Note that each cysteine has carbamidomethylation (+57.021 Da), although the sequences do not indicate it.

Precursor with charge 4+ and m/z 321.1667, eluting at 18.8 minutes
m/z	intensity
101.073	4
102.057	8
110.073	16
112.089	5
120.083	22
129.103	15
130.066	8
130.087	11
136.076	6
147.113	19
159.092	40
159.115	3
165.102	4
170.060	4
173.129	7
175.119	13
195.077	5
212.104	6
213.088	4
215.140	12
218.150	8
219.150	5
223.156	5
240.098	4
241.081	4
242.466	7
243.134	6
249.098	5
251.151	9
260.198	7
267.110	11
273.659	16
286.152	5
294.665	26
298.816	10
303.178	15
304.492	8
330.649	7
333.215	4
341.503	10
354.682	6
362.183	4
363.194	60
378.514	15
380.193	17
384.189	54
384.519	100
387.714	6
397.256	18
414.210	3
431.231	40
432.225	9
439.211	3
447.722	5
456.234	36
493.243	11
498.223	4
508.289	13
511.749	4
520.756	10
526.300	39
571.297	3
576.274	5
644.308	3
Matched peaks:
175.119	y1
303.178	y2
432.225	y3
294.665	y4++
363.194	y5++
242.466	y5+++
456.234	y6++
304.492	y6+++
520.756	y7++
286.152	y2-NH3
414.210	y3-H2O
571.297	y4-NH3
354.682	y5-NH3++
447.722	y6-NH3++
511.749	y7-H2O++
576.274	y8-NH3++
110.073	immonium H
159.092	immonium W
Suggested sequence: IQEWHREQR
Match confidence: confident, 99%
Close rivals: none
Mods: none
Molecular formula: C55H84N20O16
Calculated mass: 1280.6374 Da
Matched intensity: 32%
Measured neutral mass: 1280.638 Da
Order not fixed by the main ion series: I1-Q2

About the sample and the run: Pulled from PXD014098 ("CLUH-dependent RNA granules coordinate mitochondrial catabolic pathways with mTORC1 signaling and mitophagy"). Sample: Mus musculus. Conditions of this sample: material: primary hepatocytes; genotype: liver-specific Cluh knockout. Cleaved with trypsin. Setup: Q Exactive, HCD.